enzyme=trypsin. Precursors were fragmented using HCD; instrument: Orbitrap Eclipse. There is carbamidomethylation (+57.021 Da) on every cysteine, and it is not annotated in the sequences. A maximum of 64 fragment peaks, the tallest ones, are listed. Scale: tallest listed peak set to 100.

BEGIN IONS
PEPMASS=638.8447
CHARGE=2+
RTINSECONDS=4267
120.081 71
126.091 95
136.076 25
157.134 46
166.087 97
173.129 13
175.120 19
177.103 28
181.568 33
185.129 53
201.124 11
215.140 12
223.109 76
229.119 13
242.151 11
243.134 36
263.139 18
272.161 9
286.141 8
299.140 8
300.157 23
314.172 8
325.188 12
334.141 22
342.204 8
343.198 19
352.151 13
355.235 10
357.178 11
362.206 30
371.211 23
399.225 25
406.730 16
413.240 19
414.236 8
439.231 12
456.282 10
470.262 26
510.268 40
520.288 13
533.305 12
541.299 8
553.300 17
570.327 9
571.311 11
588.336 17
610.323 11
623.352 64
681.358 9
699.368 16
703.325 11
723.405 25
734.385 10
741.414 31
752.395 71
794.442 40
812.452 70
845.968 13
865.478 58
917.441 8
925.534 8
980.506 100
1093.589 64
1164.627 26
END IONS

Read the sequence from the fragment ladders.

The precursor appears at m/z 638.8447 with charge 2+; its neutral mass is 1275.675 Da.

Series: y; read from: C-terminus; start: water plus a proton (19.018):
y1 166.087: +147.069 = F
y2 223.109: +57.022 = G
y3 352.151: +129.042 = E
Step from the final y ion to the whole peptide (MH+): 924.53 = a stretch of undetermined residues

b fragments, read from the N-terminus, starting with one proton (1.007):
b2 229.119: +228.112 = a gap that could be D + L/I, or E + V, or M + P
b? 399.225: +170.106 = a gap that could be A + V, or G + L/I
b? 470.262: +71.037 = A
b? 571.311: +101.049 = T
b? 741.414: +170.103 = a gap that could be A + V, or G + L/I
b? 812.452: +71.038 = A
b? 925.534: +113.082 = L/I
What remains between the final b ion and the whole peptide (MH+, less water)? 333.14 = a gap that could be F + W

The steps fix (228.112 Da)(170.106 Da)AT(170.103 Da)ALEGF, where a mass stands for residues that they leave open. L = Leu or Ile.

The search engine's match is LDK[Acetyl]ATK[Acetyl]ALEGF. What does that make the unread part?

228.112 Da is LD, whose residues add up to 228.111.
170.106 Da is K[Acetyl], whose residues add up to 170.106.
170.103 Da is K[Acetyl], whose residues add up to 170.106.
Its calculated mass is 1275.671 Da, and the precursor gives 1275.675.

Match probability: 0.90
Fragment matches: 166.087: y1 +F, 223.109: y2 +G, 352.151: y3 +E, 229.119: b2 +LD, 399.225: b3 +K[Acetyl], 470.262: b4 +A, 571.311: b5 +T, 741.414: b6 +K[Acetyl], 371.211: b6++, 812.452: b7 +A, 406.730: b7++, 925.534: b8 +L, 334.141: y3-H2O, 553.300: b5-H2O, 723.405: b6-H2O, 362.206: b6-H2O++, 794.442: b7-H2O, 1093.589: b10-H2O, 201.124: a2, 300.157: LEG internal, 314.172: ALE internal, 325.188: K[Acetyl]AT-H2O internal, 343.198: K[Acetyl]AT internal, 355.235: K[Acetyl]AL internal, 357.178: DK[Acetyl]A internal, 414.236: ATK[Acetyl]A internal, 456.282: TK[Acetyl]AL internal, 120.081: immonium F, 126.091: immonium K(ac)-NH3